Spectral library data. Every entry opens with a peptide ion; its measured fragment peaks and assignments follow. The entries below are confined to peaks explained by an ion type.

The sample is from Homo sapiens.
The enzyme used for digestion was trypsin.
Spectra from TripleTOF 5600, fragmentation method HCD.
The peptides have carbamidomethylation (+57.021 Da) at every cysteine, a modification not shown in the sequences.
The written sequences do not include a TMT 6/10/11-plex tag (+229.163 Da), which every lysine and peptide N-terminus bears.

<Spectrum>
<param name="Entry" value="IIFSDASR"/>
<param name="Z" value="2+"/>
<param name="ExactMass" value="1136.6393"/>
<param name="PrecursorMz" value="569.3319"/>
<mz_values>112.087 120.081 158.093 175.119 230.171 245.125 262.152 315.179 315.261 316.163 333.189 343.256 350.136 456.340 535.251 560.323 603.410 672.427 682.315 690.442 795.402 805.468 876.502</mz_values>
<intensity_values>4 10 18 49 100 9 4 6 30 5 50 49 4 23 4 5 10 5 6 5 17 39 5</intensity_values>
<ion>"R-NH3 immonium" "F immonium" "y1-NH3+" "y1+" "intact tag" "y2-NH3+" "y2+" "y3-H2O+" "a1+" "y3-NH3+" "y3+" "b1+" "internal FSD" "b2+" "y5+" "precursor-H2O++" "b3+" "b4-H2O+" "y6+" "b4+" "y7+" "b5+" "b6+"</ion>
</Spectrum>
P(correct): 90%

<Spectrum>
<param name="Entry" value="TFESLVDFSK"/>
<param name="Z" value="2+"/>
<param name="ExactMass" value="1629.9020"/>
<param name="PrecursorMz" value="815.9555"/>
<mz_values>120.080 230.170 303.223 331.219 376.277 450.297 463.310 478.288 579.333 607.332 610.379 666.366 676.352 694.365 725.407 779.454 807.443 906.515 1021.544 1024.583</mz_values>
<intensity_values>8 100 8 17 22 4 9 9 7 18 16 6 4 21 7 9 16 4 12 4</intensity_values>
<ion>"F immonium" "intact tag" "a1+" "b1+" "y1+" "a2+" "y2+" "b2+" "a3+" "b3+" "y3+" "a4+" "b4-H2O+" "b4+" "y4+" "a5+" "b5+" "b6+" "b7+" "y7+"</ion>
</Spectrum>
P(correct): 99%

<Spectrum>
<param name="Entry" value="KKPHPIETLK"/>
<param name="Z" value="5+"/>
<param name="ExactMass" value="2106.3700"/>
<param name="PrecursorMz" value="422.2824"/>
<mz_values>110.071 183.149 211.144 230.170 294.218 315.568 347.919 376.277 393.605 425.956 463.653 463.984 472.848 489.361 589.905 590.408 701.442 719.453</mz_values>
<intensity_values>12 25 4 39 3 26 6 66 100 6 3 4 10 21 15 20 5 12</intensity_values>
<ion>"H immonium" "internal PI-CO" "internal PI" "intact tag" "b1++" "b2+++" "b3+++" "y1+" "b4+++" "b5+++" "b6+++" "b6+++ 13C" "b2++" "y2+" "b4++" "y3+" "y4-H2O+" "y4+"</ion>
</Spectrum>
P(correct): 99%

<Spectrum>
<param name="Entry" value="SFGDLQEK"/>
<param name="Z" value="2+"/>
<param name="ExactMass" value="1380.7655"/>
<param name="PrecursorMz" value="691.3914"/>
<mz_values>120.081 230.170 289.207 317.203 376.277 464.269 493.298 505.317 521.294 633.380 636.323 721.406 746.467 749.400 849.464 877.464 918.516 1006.512</mz_values>
<intensity_values>5 100 6 9 21 3 5 6 23 6 28 3 7 3 3 6 2 3</intensity_values>
<ion>"F immonium" "intact tag" "a1+" "b1+" "y1+" "b2+" "a3+" "y2+" "b3+" "y3+" "b4+" "a5+" "y4+" "b5+" "a6+" "b6+" "y6+" "b7+"</ion>
</Spectrum>
P(correct): 99%